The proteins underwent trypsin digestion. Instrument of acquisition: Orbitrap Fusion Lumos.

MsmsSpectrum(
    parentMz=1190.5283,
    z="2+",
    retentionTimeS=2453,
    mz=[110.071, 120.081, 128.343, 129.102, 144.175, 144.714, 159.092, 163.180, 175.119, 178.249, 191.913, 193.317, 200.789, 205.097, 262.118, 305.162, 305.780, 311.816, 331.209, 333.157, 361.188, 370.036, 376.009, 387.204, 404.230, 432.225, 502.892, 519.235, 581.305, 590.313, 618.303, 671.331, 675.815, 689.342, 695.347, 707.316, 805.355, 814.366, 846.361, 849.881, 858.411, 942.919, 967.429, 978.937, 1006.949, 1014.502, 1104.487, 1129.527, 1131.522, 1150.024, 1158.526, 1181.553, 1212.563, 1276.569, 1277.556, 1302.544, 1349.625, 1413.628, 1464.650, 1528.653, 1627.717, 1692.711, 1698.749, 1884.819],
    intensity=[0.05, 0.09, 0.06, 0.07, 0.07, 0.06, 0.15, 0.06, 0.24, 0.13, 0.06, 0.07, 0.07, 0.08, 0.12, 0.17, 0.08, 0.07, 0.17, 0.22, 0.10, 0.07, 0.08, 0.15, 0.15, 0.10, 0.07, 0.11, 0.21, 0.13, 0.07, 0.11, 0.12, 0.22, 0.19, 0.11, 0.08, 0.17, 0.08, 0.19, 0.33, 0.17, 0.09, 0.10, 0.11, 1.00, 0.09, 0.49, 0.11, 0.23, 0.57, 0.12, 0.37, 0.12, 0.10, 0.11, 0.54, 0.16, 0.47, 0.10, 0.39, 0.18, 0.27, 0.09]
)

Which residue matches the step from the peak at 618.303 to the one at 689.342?
The match is alanine (A): gap 71.039, residue mass 71.037.

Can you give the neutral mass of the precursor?
2379.042 Da, obtained as 2 × (m/z − 1.00728).

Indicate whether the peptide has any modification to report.
Yes. On the peptide: oxidation on M11.

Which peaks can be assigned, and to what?
175.119 is y1, 331.209 is y3, 581.305 is y5, 695.347 is y6, 858.411 is y7, 1014.502 is y9, 1129.527 is y10, 1276.569 is y11, 1413.628 is y12, 707.316 is y12^2, 1528.653 is y13, 846.361 is y14^2, 361.188 is b4, 432.225 is b5, 618.303 is b6, 689.342 is b7, 967.429 is b9, 1104.487 is b10, 1212.563 is y11-64, 1349.625 is y12-64, 1464.650 is y13-64, 1627.717 is y14-64, 814.366 is y14-64^2, 1698.749 is y15-64, 671.331 is b7-18, 129.102 is a2, 404.230 is a5, 590.313 is a6, 1158.526 is p-64^2, 262.118 is internal GFG, 333.157 is internal GFGA, 110.071 is imm H, 120.081 is imm F, 159.092 is imm W

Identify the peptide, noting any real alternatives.
VGFGAWAYDHM[+15.9949]DGVYNSYGVR (99%)

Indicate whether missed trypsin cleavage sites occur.
Zero.

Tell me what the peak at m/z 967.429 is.
What appears at m/z 967.429 is b9, namely the first 9 residues (VGFGAWAYD), charge 1+.